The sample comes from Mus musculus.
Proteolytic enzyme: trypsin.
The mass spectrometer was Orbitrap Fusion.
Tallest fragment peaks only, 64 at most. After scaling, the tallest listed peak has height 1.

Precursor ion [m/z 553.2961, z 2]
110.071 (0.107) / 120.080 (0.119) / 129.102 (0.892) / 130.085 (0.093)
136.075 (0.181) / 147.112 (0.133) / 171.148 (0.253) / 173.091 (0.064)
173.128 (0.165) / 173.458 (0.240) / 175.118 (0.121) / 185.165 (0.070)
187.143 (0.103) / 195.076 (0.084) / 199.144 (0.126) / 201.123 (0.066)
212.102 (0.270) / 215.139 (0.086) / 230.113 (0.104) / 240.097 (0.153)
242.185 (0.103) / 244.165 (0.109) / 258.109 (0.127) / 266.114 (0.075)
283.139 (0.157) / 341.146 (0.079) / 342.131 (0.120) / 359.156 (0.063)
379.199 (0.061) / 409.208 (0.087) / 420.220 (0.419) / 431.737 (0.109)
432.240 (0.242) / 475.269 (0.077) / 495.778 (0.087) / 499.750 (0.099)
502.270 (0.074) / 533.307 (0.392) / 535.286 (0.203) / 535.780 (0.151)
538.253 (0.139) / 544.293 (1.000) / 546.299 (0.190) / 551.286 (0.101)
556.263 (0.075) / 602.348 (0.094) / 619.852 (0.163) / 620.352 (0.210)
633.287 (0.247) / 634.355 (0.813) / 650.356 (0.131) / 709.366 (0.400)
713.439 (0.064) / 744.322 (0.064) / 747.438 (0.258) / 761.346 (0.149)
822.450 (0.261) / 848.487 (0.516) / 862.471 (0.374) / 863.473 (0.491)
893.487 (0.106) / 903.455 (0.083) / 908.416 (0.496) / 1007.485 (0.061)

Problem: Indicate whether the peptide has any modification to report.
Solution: Modifications to report: none.

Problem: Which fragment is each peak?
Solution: {"175.118": "y1", "420.220": "y4", "533.307": "y5", "634.355": "y6", "747.438": "y7", "848.487": "y8", "258.109": "b2", "359.156": "b3", "240.097": "b2-H2O", "341.146": "b3-H2O", "342.131": "b3-NH3", "556.263": "b5-NH3", "230.113": "a2", "544.293": "precursor-H2O 2+"}

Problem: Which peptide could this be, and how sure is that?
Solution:
* QETLTISSAR (firm)
Probably mixed in: VVFQAEEER, charge 2, m/z 553.78; its peaks: b2 199.144, y5 633.287, y6 761.346, y7 908.416, y8 1007.485